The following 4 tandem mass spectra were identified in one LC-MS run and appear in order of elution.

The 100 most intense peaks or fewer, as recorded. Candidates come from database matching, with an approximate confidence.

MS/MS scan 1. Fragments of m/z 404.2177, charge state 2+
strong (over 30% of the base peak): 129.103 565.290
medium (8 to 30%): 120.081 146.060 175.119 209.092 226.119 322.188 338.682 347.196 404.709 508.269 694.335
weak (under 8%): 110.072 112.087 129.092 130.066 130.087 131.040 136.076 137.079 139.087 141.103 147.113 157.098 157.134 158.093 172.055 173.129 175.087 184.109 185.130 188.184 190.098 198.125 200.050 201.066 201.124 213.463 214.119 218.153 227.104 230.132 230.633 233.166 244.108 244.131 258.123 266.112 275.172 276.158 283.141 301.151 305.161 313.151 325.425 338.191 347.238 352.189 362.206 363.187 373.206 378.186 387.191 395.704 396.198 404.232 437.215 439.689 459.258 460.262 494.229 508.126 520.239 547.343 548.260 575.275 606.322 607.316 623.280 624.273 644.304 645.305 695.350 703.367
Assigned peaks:
* 129.103 = y1-H2O
* 130.087 = y1-NH3
* 147.113 = y1
* 173.129 = a2
* 201.124 = b2
* 276.158 = y2
* 363.187 = y3
* 395.704 = p-NH3++
* 494.229 = y4
* 607.316 = y5
* 694.335 = y6
Peptide candidates:
* ISLMSEK - 90%
Molecular formula: C34H62N8O12S
Cleavages seen: 6 of 6

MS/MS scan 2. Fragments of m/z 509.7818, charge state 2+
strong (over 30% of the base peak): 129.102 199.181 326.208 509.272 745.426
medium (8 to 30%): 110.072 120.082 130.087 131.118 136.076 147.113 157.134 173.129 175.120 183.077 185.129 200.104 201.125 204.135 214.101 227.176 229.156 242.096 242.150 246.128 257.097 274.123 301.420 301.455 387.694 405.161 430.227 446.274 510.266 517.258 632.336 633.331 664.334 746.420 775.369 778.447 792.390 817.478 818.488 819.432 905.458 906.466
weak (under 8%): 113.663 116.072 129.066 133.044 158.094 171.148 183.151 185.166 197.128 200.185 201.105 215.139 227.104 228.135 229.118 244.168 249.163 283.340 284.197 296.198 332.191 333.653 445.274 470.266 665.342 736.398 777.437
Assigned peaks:
* 120.082 = imm(F)
* 129.102 = y1-H2O
* 130.087 = y1-NH3
* 147.113 = y1
* 199.181 = a2
* 200.185 = a2 isotope
* 204.135 = y2
* 227.176 = b2
* 387.694 = y7-H2O++
* 430.227 = y4
* 517.258 = y5
* 664.334 = y6
* 665.342 = y6 isotope
* 775.369 = y7-NH3
* 792.390 = y7
* 905.458 = y8
* 906.466 = y8 isotope
Peptide candidates:
* ILQFSPEGK - 99%
Molecular formula: C47H75N11O14
Cleavages seen: 7 of 8
From protein: Peptidyl-glycine alpha-amidating monooxygenase isoform X1 (pam, A0A8M2B2D2)
Residues: 650-658
Organism: Danio rerio

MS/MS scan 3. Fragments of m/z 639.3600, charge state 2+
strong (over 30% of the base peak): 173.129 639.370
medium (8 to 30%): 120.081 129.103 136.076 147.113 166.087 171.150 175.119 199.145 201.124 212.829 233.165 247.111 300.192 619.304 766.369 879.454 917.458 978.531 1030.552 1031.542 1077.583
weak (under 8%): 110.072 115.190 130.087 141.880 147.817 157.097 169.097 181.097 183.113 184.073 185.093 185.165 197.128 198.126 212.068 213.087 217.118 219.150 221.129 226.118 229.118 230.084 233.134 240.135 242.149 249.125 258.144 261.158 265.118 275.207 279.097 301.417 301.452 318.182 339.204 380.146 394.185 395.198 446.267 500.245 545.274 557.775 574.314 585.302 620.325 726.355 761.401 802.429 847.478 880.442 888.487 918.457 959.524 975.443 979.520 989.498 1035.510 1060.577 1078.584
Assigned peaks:
* 120.081 = imm(F)
* 129.103 = y1-H2O
* 130.087 = y1-NH3
* 147.113 = y1
* 173.129 = a2
* 183.113 = b2-H2O
* 201.124 = b2
* 275.207 = y2
* 300.192 = b3
* 619.304 = y5
* 766.369 = y6
* 879.454 = y7
* 888.487 = b8
* 978.531 = y8
* 1060.577 = y9-NH3
* 1077.583 = y9
* 1078.584 = y9 isotope
Peptide candidates:
* SIVVLFDNDKK - 99%
Molecular formula: C58H96N14O18
Cleavages seen: 8 of 10
From protein: Mucin-5B (muc2.1, A0AC58IXE6)
Residues: 448-458
Organism: Danio rerio

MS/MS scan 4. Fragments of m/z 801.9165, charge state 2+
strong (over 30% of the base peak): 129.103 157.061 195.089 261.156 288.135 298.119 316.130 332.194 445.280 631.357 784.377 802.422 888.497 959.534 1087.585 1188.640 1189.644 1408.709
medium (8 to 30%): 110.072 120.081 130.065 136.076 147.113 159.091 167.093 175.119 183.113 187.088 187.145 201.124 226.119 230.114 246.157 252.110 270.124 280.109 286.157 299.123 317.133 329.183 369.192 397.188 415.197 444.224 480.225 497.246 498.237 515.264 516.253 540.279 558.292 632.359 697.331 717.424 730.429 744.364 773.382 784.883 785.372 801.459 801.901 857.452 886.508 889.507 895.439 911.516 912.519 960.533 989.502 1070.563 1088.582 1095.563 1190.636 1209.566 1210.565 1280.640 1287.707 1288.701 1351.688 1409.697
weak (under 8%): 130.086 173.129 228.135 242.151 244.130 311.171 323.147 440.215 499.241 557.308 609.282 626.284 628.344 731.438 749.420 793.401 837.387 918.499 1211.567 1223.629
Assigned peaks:
* 129.103 = y1-H2O
* 130.086 = y1-NH3
* 147.113 = y1
* 159.091 = imm(W)
* 173.129 = VT-CO internal
* 183.113 = VT-H2O internal
* 201.124 = VT internal
* 230.114 = TQ internal
* 244.130 = y2-NH3
* 261.156 = y2
* 286.157 = WV internal
* 288.135 = a2
* 298.119 = b2-H2O
* 299.123 = b2-H2O isotope
* 311.171 = VTQ-H2O internal
* 316.130 = b2
* 317.133 = b2 isotope
* 329.183 = VTQ internal
* 332.194 = y3
* 397.188 = b3-H2O
* 415.197 = b3
* 444.224 = SAVW internal
* 445.280 = y4
* 498.237 = b4-H2O
* 499.241 = b4-H2O isotope
* 515.264 = WVTQ internal
* 631.357 = y5
* 632.359 = y5 isotope
* 697.331 = b6-H2O
* 730.429 = y6
* 731.438 = y6 isotope
* 793.401 = p-NH3++
* 888.497 = y8
* 889.507 = y8 isotope
* 959.534 = y9
* 960.533 = y9 isotope
* 1070.563 = y10-NH3
* 1087.585 = y10
* 1088.582 = y10 isotope
* 1188.640 = y11
* 1189.644 = y11 isotope
* 1287.707 = y12
* 1288.701 = y12 isotope
Peptide candidates:
* EWVTQASAVWIANK - 99%
Molecular formula: C74H111N19O21
Cleavages seen: 11 of 13
From protein: Carboxypeptidase A4 (cpa4, Q6GMH9)
Residues: 180-193
Organism: Danio rerio

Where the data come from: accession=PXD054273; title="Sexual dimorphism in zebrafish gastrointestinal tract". Organism(s): Danio rerio. The sample: material: gastrointestinal tract. Digestion of the proteins employed trypsin. Instrument: Q Exactive HF (fragmentation by HCD).